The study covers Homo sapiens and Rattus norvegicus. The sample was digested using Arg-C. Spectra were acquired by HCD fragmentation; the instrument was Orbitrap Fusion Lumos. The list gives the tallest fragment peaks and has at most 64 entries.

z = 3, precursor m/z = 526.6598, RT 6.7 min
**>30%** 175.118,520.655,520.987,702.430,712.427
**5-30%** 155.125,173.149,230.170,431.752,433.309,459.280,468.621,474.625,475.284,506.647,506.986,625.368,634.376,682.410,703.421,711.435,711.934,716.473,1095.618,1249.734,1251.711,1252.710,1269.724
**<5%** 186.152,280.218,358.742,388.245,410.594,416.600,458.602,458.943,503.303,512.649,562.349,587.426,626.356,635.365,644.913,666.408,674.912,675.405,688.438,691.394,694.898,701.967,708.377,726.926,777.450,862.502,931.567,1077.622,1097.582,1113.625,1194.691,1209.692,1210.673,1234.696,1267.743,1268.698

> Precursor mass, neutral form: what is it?
1576.958 Da, calculated as (m/z − 1.00728) × 3.

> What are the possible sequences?
[TMT6plex]-K[TMT6plex]ESQK[TMT6plex]DR
Assignment confidence: fairly confident, 90%

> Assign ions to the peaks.
y1 = 175.118; precursor-17^3+ = 520.987; b6^2+ = 702.430; precursor-18^3+ = 520.655; cleaved tag = 230.170; y5^2+ = 431.752; b2 = 716.473; b1 = 587.426; y5 = 862.502; b2^2+ = 358.742; b4 = 931.567; b5^2+ = 644.913

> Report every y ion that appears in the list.
y1 and y5.

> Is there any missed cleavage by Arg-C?
No site was missed.

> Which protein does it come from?
SERPINE1 mRNA-binding protein 1 (SERBP1, Q8NC51, Homo sapiens), residues 72 to 78; it is shared, with other genes numbering 1.